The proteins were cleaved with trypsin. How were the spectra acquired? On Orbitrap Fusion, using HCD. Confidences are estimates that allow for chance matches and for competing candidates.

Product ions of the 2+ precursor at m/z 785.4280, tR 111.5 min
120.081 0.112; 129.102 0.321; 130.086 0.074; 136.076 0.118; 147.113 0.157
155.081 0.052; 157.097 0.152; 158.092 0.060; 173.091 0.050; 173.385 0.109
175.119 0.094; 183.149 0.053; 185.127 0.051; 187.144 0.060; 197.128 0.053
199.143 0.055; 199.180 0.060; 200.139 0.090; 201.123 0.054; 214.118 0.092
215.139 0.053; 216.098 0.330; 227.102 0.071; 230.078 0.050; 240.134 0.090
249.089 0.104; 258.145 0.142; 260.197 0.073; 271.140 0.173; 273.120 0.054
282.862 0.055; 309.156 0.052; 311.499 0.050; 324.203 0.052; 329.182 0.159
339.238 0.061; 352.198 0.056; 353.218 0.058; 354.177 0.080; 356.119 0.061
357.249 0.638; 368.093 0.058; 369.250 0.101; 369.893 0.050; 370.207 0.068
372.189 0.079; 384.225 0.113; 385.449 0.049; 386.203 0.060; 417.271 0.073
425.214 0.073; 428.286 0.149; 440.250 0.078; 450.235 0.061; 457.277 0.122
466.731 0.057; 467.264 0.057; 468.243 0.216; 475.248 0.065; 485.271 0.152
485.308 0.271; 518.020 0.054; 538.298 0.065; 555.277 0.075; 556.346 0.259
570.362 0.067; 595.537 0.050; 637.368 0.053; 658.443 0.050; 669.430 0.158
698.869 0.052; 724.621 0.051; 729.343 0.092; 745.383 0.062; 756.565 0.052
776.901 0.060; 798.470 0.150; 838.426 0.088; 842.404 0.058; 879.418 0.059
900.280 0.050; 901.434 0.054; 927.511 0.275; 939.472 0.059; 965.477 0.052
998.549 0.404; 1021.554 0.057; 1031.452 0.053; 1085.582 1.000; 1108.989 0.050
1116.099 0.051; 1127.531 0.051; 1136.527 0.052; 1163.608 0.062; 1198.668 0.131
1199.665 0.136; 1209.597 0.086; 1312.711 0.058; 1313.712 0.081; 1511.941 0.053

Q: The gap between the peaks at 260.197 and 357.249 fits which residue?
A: For a gap of 97.052, the match is proline (P), with residue mass 97.053.

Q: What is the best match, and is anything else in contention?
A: GVTNLSAEEIAGAPLK
Estimated confidence: very strong, 99%

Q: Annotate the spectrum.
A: a2 at 129.102, y1-NH3 at 130.086, y1 at 147.113, b2 at 157.097, int. IA at 185.127, int. VT at 201.123, int. TN at 216.098, b3-H2O at 240.134, b3 at 258.145, y2 at 260.197, int. TNL at 329.182, y3-H2O at 339.238, b4-H2O at 354.177, y3 at 357.249, b4 at 372.189, int. NLSA at 386.203, y4 at 428.286, a5 at 457.277, b5-H2O at 467.264, b5-NH3 at 468.243, b5 at 485.271, y5 at 485.308, b6-NH3 at 555.277, y6 at 556.346, y7 at 669.430, y14-NH3 2+ at 698.869, y8 at 798.470, b9 at 901.434, y9 at 927.511, y10 at 998.549, y11 at 1085.582, y12 at 1198.668, y12 13C at 1199.665, y13 at 1312.711, y13 13C at 1313.712

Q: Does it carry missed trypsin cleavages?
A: None were missed.

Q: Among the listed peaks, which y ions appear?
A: y1, y2, y3, y4, y5, y6, y7, y8, y9, y10, y11, y12 and y13.

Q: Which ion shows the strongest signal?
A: At m/z 1085.582 the ion is y11, which denotes the last 11 residues (SAEEIAGAPLK), charge 1+.

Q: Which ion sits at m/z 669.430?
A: m/z 669.430 is assigned as y7, that is, the last 7 residues (IAGAPLK), charge 1+.